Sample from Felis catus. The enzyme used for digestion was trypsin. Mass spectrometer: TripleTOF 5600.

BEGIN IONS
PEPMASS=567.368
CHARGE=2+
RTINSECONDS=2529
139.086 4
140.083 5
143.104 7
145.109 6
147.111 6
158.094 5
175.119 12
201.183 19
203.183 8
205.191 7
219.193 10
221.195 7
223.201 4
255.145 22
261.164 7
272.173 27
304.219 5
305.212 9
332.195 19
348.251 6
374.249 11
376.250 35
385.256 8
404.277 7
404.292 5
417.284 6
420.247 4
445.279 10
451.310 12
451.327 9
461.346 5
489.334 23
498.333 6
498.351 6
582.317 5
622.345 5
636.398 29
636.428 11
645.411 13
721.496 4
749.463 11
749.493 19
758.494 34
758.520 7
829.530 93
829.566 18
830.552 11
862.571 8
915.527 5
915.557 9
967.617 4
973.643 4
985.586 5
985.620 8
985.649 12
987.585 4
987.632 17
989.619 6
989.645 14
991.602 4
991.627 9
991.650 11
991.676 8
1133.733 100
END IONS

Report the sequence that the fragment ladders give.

The 2+ precursor at m/z 567.368 corresponds to a neutral mass of 1132.721 Da.

Series: y; read from: C-terminus; start: water plus a proton (19.018):
y1 175.119: +156.101 = R
y2 272.173: +97.054 = P
y3 385.256: +113.083 = L/I
y4 498.333: +113.077 = L/I
y5 645.411: +147.078 = F
y6 758.494: +113.083 = L/I
Remaining mass between the last y ion and MH+: 375.23 = A with the terminal +304.21

From a start of one proton (1.007), the b ions read from the N-terminal end:
b1 376.250: +375.243 = A with the terminal +304.21
b2 489.334: +113.084 = L/I
b3 636.398: +147.064 = F
b4 749.493: +113.095 = L/I
b5 862.571: +113.078 = L/I
The whole peptide (MH+ - H2O) lies 253.15 above the last b ion, matching possibly P + R

The matched peptide is (itraq8)-ALFLIPR, calculated mass 1132.728 Da. The mass differences alone cannot distinguish L from I.

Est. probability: 98%
Peaks accounted for: 1133.73 p, 376.25 b(1), 758.49 y(6), 636.40 b(3), 272.17 y(2), 489.33 b(2), 255.15 y(2)-NH3, 749.49 b(4), 645.41 y(5), 175.12 y(1), 305.21 whole tag, 862.57 b(5), 385.26 y(3), 498.33 y(4), 348.25 a(1), 158.09 y(1)-NH3, 721.50 a(4)